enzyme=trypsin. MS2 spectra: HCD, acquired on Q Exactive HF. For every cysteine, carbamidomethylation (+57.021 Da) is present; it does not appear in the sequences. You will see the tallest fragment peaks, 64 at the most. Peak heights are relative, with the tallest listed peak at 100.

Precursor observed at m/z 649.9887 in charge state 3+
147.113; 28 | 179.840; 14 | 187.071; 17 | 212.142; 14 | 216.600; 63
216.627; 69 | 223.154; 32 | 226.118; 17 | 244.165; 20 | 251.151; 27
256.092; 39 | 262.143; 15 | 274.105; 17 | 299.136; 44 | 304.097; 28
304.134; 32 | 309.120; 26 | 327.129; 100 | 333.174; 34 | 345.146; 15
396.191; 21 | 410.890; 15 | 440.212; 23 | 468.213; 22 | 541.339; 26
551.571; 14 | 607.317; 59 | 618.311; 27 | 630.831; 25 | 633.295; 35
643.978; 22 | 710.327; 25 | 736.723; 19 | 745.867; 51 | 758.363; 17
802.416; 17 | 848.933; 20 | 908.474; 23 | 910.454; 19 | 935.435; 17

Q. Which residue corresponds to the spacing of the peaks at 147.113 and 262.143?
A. The distance between the peaks is 115.030, which fits the residue mass of aspartate (D), 115.027.

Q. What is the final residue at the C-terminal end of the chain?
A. Lysine [K].

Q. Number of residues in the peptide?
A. 19 residues.

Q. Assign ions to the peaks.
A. 147.113 y1 | 262.143 y2 | 333.174 y3 | 216.627 y4^2 | 618.311 y6 | 630.831 y12^2 | 745.867 y14^2 | 802.416 y15^2 | 187.071 b2 | 274.105 b3 | 345.146 b4 | 256.092 b3-H2O | 327.129 b4-H2O | 440.212 b5-H2O | 643.978 precursor-H2O^3

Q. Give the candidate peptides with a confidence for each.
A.
  EGSALTEGAKEEKGEVADK (confidence 99%)